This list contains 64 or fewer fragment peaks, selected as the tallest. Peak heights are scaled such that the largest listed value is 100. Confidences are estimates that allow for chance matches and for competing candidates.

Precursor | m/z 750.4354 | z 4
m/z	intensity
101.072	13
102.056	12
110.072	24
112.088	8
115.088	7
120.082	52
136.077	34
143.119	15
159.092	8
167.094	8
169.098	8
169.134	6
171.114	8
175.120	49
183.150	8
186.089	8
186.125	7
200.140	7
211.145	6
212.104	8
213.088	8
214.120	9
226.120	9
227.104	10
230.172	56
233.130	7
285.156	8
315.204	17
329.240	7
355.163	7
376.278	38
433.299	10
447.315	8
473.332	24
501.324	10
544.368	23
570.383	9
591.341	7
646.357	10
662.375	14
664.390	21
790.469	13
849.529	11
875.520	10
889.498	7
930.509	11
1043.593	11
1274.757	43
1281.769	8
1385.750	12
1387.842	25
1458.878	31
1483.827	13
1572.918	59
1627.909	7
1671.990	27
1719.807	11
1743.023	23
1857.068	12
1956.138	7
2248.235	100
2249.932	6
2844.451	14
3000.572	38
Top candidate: DFK[+229.1629]PITNLANVANVIAVNPSFPAK[+229.1629], probability 60%; anything else, probability 40%
Neutral mass: 2997.712 Da
Explained peaks: {"immonium F": 120.08, "intact tag": 230.17, "y1": 376.28, "y2": 447.32, "y3": 544.37, "y6": 875.52, "b13": 1627.91}

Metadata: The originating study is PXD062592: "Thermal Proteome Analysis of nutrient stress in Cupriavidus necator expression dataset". This one is from Cupriavidus necator H16. Experimental condition: strain: H16; material: cells. The proteins were cleaved with trypsin. Analysis was carried out on Q Exactive. Fragment peaks have been charge-reduced to 1+ wherever their charge could be determined.